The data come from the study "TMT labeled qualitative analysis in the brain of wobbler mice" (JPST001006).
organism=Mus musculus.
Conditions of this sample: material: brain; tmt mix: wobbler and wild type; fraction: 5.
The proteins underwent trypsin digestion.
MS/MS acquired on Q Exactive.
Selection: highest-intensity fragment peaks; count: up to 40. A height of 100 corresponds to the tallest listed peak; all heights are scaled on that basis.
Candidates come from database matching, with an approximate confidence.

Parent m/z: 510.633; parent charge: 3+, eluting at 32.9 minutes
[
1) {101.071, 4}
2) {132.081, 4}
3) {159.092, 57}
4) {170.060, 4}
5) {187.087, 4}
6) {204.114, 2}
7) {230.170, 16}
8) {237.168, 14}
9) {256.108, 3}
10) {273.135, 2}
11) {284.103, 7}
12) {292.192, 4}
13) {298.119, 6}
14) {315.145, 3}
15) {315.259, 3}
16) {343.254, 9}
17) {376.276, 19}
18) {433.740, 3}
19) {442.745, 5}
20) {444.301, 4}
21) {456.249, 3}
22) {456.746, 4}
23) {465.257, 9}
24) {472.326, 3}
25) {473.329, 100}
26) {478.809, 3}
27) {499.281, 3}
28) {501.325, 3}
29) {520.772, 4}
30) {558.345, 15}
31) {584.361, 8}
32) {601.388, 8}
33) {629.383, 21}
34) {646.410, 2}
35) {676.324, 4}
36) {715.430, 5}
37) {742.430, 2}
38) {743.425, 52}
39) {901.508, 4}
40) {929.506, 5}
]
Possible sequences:
1) (tmt)-LTGGANWQPK(tmt) (99%)
Theoretical neutral mass: 1528.8768 Da
Share of listed intensity explained: 82%
Bond coverage: 9 of 9
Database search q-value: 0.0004
From protein: Clathrin coat assembly protein AP180 (Snap91, Q61548)
Species: Mus musculus
Precursor neutral mass: 1528.877 Da
Assigned peaks:
mz,ion
101.071,immonium Q
159.092,immonium W
230.170,whole tag
237.168,y2(2+)
315.145,int WQ
315.259,a1
343.254,b1
376.276,y1
442.745,y5-17(2+)
444.301,b2
473.329,y2
501.325,b3
558.345,b4
584.361,y3-17
601.388,y3
629.383,b5
715.430,a6
743.425,b6
901.508,y5
929.506,b7